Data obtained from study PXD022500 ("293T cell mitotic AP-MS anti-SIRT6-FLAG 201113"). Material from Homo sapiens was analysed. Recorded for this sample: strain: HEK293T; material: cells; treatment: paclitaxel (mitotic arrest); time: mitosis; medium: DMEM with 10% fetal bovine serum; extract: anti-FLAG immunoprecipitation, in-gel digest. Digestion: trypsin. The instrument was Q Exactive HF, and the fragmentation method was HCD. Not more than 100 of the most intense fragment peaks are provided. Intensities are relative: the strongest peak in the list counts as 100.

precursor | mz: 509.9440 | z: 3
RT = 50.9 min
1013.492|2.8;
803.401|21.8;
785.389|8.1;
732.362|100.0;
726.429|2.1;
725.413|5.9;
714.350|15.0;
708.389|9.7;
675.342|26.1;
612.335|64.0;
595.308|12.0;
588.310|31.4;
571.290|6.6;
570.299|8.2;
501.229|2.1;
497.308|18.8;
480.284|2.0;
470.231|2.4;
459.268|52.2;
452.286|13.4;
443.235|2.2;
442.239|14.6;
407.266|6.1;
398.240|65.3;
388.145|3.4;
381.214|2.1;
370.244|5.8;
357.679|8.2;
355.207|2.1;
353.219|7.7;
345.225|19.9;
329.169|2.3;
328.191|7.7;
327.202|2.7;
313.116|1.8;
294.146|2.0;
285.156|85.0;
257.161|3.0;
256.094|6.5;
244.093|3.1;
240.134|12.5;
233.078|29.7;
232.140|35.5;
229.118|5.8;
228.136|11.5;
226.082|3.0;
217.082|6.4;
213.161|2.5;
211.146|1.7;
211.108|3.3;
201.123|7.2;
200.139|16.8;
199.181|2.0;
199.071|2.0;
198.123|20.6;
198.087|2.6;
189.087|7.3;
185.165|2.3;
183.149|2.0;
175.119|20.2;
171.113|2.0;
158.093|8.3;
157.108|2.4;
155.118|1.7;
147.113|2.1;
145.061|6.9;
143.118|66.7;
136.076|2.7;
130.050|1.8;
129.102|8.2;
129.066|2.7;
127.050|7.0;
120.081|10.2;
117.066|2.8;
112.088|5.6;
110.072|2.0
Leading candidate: (+57.02)-LNLVDLAGSENIGR (prob. 0.90)
Mods: carbamidomethylation on the N-terminus
Formula: C64H110N20O23
Calculated mass: 1526.8053 Da
Precursor error: +3.2 ppm
Backbone bonds with an ion: 13 of 13
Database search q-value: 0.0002
Protein: Kinesin-like protein KIF11 (KIF11, P52732)
Species: Homo sapiens
Measured neutral mass: 1526.810 Da
Explained peaks:
mz,ion
175.119,y1
232.140,y2
345.225,y3
459.268,y4
588.310,y5
675.342,y6
732.362,y7
803.401,y8
171.113,b1
285.156,b2
398.240,b3
497.308,b4
612.335,b5
725.413,b6
157.108,y1-18
158.093,y1-17
442.239,y4-17
570.299,y5-18
329.169,y6-18^2
714.350,y7-18
357.679,y7-18^2
785.389,y8-18
1013.492,y10-18
381.214,b3-17
480.284,b4-17
595.308,b5-17
708.389,b6-17
143.118,a1
257.161,a2
370.244,a3
117.066,internal-GS-28
127.050,internal-GS-18
129.066,internal-AG
145.061,internal-GS
185.165,internal-LV-28
189.087,internal-SE-28
199.071,internal-SE-18
200.139,internal-NL-28
201.123,internal-DL-28
213.161,internal-LV
217.082,internal-SE
226.082,internal-EN-18
228.136,internal-NL
229.118,internal-DL
244.093,internal-EN
327.202,internal-NLV
388.145,internal-GSEN
112.088,imm R-17